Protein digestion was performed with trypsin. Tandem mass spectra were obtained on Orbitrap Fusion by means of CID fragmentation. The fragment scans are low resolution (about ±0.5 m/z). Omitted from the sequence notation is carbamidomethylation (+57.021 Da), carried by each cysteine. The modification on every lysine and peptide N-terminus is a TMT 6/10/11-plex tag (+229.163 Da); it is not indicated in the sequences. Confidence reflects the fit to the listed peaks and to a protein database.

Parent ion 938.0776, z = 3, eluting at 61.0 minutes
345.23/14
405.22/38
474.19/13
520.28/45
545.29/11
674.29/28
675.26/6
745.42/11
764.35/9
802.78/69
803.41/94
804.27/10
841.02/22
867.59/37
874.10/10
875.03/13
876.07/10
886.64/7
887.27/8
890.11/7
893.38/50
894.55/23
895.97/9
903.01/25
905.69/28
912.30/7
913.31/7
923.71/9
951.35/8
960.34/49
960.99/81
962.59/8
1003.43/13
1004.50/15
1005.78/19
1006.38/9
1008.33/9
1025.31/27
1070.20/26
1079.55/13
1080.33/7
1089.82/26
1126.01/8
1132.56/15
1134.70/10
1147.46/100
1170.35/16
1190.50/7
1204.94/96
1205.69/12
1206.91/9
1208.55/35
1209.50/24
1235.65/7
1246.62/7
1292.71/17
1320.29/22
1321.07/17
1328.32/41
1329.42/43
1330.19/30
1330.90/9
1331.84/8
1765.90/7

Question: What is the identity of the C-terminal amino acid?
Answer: R (arginine).

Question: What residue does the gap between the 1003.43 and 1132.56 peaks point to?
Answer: The separation is 129.13, consistent with glutamate (E) at residue mass 129.04.

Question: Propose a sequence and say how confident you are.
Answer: DEAEEAEEKDEADEEDDTER
Conf.: near certain

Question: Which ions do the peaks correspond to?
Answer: 345.23 (b1), 405.22 (y3), 474.19 (b2), 520.28 (y4), 545.29 (b3), 674.29 (b4), 675.26 (b4 13C), 745.42 (b9++), 764.35 (y6), 802.78 (b10++), 803.41 (b5), 804.27 (b5 13C), 841.02 (y12++), 867.59 (b11++), 893.38 (y7), 894.55 (y7 13C), 903.01 (b12++), 905.69 (y13++), 951.35 (b13-H2O++), 960.34 (b13++), 1003.43 (b7), 1005.78 (y15++), 1008.33 (y8), 1025.31 (b14++), 1070.20 (y16++), 1079.55 (y9), 1089.82 (b15++), 1132.56 (b8), 1134.70 (y17++), 1147.46 (b16++), 1170.35 (y18++), 1190.50 (y10-H2O), 1204.94 (b17++), 1208.55 (y10), 1209.50 (y10 13C)